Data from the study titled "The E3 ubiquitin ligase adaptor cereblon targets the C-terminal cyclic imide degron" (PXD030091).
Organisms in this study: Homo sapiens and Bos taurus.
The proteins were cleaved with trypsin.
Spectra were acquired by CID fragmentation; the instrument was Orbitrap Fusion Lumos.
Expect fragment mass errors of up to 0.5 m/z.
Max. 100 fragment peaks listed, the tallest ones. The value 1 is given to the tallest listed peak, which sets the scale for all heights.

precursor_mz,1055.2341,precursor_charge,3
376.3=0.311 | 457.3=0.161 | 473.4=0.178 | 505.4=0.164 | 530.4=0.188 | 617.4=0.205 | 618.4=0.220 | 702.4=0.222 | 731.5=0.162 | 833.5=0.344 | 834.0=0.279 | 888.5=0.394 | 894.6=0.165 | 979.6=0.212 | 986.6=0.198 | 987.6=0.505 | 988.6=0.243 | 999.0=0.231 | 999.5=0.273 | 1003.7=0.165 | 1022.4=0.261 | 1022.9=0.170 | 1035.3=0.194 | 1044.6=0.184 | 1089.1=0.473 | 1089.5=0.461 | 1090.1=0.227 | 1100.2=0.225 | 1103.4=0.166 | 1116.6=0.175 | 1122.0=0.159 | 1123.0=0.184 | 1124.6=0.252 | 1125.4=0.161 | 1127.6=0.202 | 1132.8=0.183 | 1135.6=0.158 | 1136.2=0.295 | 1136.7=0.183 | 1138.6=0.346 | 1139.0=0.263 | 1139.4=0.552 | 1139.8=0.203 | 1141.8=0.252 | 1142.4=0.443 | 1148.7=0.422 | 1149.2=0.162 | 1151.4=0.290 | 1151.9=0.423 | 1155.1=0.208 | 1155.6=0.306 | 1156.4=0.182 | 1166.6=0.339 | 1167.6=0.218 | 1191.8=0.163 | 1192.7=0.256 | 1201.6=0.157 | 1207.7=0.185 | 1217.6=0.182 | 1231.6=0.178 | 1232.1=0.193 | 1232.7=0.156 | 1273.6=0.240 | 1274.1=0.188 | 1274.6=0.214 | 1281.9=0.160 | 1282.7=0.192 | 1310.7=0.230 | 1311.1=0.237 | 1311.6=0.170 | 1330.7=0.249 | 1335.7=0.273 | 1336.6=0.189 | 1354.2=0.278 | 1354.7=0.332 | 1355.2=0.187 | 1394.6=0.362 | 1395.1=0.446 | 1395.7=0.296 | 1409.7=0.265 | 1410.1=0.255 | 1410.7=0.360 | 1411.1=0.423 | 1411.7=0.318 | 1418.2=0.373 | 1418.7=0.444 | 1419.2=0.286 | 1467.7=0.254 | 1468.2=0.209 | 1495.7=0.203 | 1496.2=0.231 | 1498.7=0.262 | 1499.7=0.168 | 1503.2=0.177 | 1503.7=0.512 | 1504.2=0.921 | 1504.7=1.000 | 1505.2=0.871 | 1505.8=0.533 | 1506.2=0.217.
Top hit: (tmt)-VQSGTWVGYQYPGYRGLQYLLEK(tmt)
Certainty: 0.99
Close rivals: none found
Mods: a TMT 6/10/11-plex tag on the N-terminus and a TMT 6/10/11-plex tag on K23; Molecular formula: C143[13C]8H225N33[15N]2O39; Monoisotopic mass: 3162.6908 Da; Matched intensity: 26%; Backbone bonds with an ion: 16 of 22; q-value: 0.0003
Fragment matches: {"376.3": "y1", "457.3": "b2", "505.4": "y2", "618.4": "y3", "702.4": "b5", "731.5": "y4", "833.5": "y12^2", "888.5": "b6", "894.6": "y5", "986.6": "b15^2", "987.6": "b7", "988.6": "b7 M+1", "1044.6": "b8", "1089.1": "y16^2", "1135.6": "y7 or b18^2", "1138.6": "y17^2", "1192.7": "y8", "1207.7": "b9", "1231.6": "y18^2", "1310.7": "y20^2", "1335.7": "b10", "1336.6": "b10 M+1", "1354.7": "y21^2", "1395.1": "b22^2", "1418.7": "y22^2", "1498.7": "b11", "1499.7": "b11 M+1"}